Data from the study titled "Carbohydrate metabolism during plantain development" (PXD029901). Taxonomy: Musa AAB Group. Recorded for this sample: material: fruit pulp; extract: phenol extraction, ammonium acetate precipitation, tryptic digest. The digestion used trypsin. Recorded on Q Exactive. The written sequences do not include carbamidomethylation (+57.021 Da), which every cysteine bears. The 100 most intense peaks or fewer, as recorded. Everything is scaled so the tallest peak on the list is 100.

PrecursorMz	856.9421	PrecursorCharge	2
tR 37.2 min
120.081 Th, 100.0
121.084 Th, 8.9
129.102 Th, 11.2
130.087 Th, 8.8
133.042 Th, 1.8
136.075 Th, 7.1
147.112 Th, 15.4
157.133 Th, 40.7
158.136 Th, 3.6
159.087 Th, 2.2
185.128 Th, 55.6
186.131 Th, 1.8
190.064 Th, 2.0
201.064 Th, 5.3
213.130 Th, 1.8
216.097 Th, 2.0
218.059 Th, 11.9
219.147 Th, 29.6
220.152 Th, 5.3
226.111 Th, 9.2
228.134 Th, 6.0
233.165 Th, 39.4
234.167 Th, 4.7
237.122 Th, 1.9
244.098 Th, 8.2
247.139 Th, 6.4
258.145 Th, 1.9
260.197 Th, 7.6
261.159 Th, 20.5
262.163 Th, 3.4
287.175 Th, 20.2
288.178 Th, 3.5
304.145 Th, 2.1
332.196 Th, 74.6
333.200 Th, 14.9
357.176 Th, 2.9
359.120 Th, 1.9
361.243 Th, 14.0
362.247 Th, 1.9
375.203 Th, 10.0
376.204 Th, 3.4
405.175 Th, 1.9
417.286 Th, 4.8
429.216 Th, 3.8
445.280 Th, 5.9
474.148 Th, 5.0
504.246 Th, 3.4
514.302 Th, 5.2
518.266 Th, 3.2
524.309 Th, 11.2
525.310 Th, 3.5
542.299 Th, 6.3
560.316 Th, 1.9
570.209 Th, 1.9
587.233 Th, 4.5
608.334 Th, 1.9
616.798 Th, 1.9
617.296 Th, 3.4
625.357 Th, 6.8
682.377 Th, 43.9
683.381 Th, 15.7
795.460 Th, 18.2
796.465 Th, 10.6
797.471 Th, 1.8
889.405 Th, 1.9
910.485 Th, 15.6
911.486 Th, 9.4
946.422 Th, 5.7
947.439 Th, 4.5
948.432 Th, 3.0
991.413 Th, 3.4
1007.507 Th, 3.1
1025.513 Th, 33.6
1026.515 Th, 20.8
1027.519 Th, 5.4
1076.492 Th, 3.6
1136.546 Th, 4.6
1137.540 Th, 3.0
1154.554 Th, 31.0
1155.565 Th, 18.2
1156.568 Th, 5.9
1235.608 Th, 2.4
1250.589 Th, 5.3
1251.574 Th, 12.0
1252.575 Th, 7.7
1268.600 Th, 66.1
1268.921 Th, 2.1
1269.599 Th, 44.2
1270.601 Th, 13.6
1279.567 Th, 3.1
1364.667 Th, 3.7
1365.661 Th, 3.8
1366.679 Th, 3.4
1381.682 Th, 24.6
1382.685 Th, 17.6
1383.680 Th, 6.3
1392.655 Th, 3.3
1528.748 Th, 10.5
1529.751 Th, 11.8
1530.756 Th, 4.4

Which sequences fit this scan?
AIFLNEDDIGTYTIK
Posterior probability: 99%

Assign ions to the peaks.
* 120.081 = Imm-F
* 121.084 = Imm-F 13C
* 129.102 = y1-H2O
* 130.087 = y1-NH3
* 136.075 = Imm-Y
* 147.112 = y1
* 157.133 = a2
* 158.136 = a2 13C
* 185.128 = b2
* 186.131 = b2 13C
* 228.134 = internal-LN
* 233.165 = internal-IF-CO
* 234.167 = internal-IF-CO 13C
* 260.197 = y2
* 261.159 = internal-IF
* 262.163 = internal-IF 13C
* 332.196 = b3
* 333.200 = b3 13C
* 357.176 = internal-LNE
* 359.120 = internal-NED
* 361.243 = y3
* 362.247 = y3 13C
* 375.203 = internal-FLN
* 376.204 = internal-FLN 13C
* 417.286 = a4
* 445.280 = b4
* 474.148 = internal-NEDD
* 504.246 = internal-FLNE
* 524.309 = y4
* 525.310 = y4 13C
* 542.299 = b5-NH3
* 608.334 = y5-NH3
* 625.357 = y5
* 682.377 = y6
* 683.381 = y6 13C
* 795.460 = y7
* 796.465 = y7 13C
* 797.471 = y7 13C2
* 910.485 = y8
* 911.486 = y8 13C
* 1007.507 = y9-H2O
* 1025.513 = y9
* 1026.515 = y9 13C
* 1027.519 = y9 13C2
* 1136.546 = y10-H2O
* 1137.540 = y10-H2O 13C
* 1154.554 = y10
* 1155.565 = y10 13C
* 1156.568 = y10 13C2
* 1250.589 = y11-H2O
* 1251.574 = y11-NH3
* 1252.575 = y11-NH3 13C
* 1268.600 = y11
* 1269.599 = y11 13C
* 1270.601 = y11 13C2
* 1364.667 = y12-NH3
* 1365.661 = y12-NH3 13C
* 1381.682 = y12
* 1382.685 = y12 13C
* 1383.680 = y12 13C2
* 1528.748 = y13
* 1529.751 = y13 13C
* 1530.756 = y13 13C2

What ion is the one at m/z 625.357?
The identity of the m/z 625.357 peak is y5: the last 5 residues (TYTIK), charge 1+.

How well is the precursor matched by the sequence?
Against the calculated m/z of 856.9407, the error is +1.6 ppm.